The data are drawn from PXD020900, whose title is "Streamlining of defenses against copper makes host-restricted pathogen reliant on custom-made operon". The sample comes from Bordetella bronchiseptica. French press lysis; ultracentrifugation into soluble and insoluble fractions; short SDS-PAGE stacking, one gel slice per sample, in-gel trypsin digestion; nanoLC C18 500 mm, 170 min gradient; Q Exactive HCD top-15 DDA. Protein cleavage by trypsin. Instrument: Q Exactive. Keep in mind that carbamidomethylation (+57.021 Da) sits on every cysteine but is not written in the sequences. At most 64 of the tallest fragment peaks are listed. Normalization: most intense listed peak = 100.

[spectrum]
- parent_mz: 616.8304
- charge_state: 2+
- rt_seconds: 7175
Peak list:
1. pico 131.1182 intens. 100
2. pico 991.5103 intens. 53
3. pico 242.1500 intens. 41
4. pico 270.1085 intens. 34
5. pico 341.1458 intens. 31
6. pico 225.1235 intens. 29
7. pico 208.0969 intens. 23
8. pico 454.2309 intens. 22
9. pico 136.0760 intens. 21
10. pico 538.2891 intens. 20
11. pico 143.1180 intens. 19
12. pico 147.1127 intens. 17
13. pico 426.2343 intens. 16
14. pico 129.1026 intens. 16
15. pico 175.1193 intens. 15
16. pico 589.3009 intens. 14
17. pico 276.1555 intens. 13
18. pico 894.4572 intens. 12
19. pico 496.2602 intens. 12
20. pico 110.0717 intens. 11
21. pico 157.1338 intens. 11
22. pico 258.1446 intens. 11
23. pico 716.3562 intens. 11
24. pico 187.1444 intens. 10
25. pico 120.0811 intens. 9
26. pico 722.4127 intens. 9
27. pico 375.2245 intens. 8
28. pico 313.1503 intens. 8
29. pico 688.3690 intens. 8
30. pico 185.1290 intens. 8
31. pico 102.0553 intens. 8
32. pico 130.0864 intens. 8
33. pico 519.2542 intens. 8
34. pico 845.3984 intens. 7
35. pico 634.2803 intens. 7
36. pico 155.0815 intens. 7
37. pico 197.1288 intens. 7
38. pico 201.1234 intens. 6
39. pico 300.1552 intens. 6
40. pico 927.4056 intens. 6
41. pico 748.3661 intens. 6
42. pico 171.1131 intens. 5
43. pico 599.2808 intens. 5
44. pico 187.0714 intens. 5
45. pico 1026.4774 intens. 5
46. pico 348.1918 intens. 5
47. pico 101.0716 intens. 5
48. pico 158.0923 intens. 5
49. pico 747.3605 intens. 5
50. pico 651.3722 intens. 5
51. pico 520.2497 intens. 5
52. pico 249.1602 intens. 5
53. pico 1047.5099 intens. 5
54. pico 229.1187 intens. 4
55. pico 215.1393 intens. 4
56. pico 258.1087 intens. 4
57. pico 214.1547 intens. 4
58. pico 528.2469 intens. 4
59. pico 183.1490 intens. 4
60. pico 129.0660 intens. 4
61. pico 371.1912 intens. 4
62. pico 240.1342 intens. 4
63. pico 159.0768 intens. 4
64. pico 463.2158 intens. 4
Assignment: LQPGDALYVEK - almost certain
Modified residues: none | Monoisotopic mass: 1231.6449 Da | Error: +1.1 ppm | Bond coverage: 8 of 10 | Organism: Bordetella bronchiseptica
What each peak is: 147.1127 is y(1); 276.1555 is y(2); 375.2245 is y(3); 538.2891 is y(4); 651.3722 is y(5); 722.4127 is y(6); 894.4572 is y(8); 991.5103 is y(9); 496.2602 is y(9)(2+); 242.1500 is b(2); 129.1026 is y(1)-H2O; 130.0864 is y(1)-NH3; 258.1446 is y(2)-H2O; 225.1235 is b(2)-NH3; 214.1547 is a(2); 270.1085 is int. PGD; 300.1552 is int. DAL; 341.1458 is int. PGDA; 348.1918 is int. ALY; 454.2309 is int. PGDAL; 463.2158 is int. DALY; 101.0716 is imm(Q); 102.0553 is imm(E); 136.0760 is imm(Y)